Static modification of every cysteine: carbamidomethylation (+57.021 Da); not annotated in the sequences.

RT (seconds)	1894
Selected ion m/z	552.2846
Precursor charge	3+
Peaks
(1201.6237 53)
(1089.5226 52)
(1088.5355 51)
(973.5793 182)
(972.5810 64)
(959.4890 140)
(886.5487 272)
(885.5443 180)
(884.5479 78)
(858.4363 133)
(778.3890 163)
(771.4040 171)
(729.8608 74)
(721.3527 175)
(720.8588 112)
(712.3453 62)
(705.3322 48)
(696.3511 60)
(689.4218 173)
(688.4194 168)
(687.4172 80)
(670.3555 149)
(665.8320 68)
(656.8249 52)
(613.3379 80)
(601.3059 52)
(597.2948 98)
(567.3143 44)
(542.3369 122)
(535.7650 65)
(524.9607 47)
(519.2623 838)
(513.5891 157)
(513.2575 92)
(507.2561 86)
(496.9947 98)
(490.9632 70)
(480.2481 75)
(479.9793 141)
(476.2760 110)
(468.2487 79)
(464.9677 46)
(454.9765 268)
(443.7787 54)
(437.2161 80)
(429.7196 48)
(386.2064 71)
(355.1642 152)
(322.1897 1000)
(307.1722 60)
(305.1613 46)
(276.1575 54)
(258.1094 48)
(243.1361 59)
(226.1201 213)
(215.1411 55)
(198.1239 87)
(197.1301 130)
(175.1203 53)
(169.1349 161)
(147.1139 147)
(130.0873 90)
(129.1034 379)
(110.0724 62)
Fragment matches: {"110.07": "Imm-H", "129.10": "y1-H2O", "130.09": "y1-NH3", "147.11": "y1", "169.13": "a2", "197.13": "b2", "276.16": "y2", "307.17": "y5^2", "355.16": "int. PQE", "386.21": "y7^2", "429.72": "y8^2", "468.25": "int. PQEL", "476.28": "y4", "480.25": "y9^2", "519.26": "y14^3", "535.77": "y10-H2O^2", "567.31": "b5", "597.29": "int. PQELE", "601.31": "y11^2", "613.34": "y5", "656.82": "y12-H2O^2", "665.83": "y12^2", "670.36": "y6", "696.35": "b6", "720.86": "y13-H2O^2", "721.35": "y13-NH3^2", "729.86": "y13^2", "771.40": "y7", "778.39": "y14^2", "858.44": "y8", "959.49": "y9", "1088.54": "y10", "1201.62": "y11"}
Possible peptides:
1. VPQELETSTGHSLEK	99%
Modifications: none
Precursor neutral mass: 1653.832 Da

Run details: The sample analysed here came from Homo sapiens. Fragmentation: HCD.